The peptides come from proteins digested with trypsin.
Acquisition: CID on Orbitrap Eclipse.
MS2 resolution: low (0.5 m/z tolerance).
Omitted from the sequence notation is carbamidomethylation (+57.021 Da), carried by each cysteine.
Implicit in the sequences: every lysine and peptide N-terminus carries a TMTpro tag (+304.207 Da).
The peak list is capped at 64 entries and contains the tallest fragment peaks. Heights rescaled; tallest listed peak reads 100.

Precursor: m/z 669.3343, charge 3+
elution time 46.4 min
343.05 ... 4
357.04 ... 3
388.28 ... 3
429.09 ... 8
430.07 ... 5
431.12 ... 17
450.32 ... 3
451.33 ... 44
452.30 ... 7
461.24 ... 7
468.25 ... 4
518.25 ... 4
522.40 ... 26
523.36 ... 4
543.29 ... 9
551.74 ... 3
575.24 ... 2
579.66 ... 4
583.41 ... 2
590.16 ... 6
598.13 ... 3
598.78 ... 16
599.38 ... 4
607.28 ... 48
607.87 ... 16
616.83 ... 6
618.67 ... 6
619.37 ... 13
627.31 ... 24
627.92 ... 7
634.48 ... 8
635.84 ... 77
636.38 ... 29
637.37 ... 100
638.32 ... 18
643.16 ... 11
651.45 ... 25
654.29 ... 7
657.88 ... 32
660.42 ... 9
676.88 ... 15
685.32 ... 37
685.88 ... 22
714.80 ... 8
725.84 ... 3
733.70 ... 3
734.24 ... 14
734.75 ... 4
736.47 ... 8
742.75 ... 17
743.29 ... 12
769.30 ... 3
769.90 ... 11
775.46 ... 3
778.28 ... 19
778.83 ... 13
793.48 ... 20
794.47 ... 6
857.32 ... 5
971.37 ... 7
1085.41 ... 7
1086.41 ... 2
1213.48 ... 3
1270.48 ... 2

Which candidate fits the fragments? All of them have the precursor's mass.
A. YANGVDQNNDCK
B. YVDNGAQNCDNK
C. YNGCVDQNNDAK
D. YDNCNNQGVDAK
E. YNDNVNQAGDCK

D - YDNCNNQGVDAK. The number of matched b and y ions is 6 for A, 3 for B, 5 for C, 16 for D and 4 for E.

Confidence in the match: 99%
What each peak is: y1 at 451.33 | y1 iso1 at 452.30 | y6^2 at 461.24 | b1 at 468.25 | y7^2 at 518.25 | y2 at 522.40 | y2 iso1 at 523.36 | b6^2 at 543.29 | y8^2 at 575.24 | b2 at 583.41 | b7^2 at 607.28 | y3-H2O at 619.37 | b8^2 at 635.84 | y3 at 637.37 | y3 iso1 at 638.32 | b9^2 at 685.32 | y4 at 736.47 | b10^2 at 742.75 | y11^2 at 769.90 | y5-H2O at 775.46 | b11^2 at 778.28 | y5 at 793.48 | y5 iso1 at 794.47 | b4 at 857.32 | b5 at 971.37 | b6 at 1085.41 | b6 iso1 at 1086.41 | b7 at 1213.48 | b8 at 1270.48